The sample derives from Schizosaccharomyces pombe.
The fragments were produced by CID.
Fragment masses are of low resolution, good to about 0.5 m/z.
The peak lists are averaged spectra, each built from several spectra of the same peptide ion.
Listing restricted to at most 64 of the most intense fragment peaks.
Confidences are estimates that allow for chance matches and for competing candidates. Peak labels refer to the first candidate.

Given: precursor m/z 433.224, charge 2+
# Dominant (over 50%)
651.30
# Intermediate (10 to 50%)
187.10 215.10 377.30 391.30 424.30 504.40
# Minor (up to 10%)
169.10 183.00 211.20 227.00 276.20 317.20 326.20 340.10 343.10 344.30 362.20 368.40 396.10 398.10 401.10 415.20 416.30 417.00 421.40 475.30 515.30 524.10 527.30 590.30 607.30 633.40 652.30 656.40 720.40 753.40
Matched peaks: 276.20 [y2], 391.30 [y3], 504.40 [y4], 651.30 [y5], 326.20 [y5^2+], 215.10 [b2], 362.20 [b3], 475.30 [b4], 590.30 [b5], 317.20 [y5-H2O^2+], 187.10 [a2], 424.30 [prec-H2O^2+], 652.30 [y5 iso1]
Top candidate: DVFLDTR
Confidence: 0.95
Elemental formula: C38H60N10O13
Theoretical neutral mass: 864.4341 Da
Protein: Threonine dehydratase, mitochondrial (SPBC1677.03c, O94634)
Protein's organism: Schizosaccharomyces pombe
Residues the ladder does not order: D1-V2, T6-R7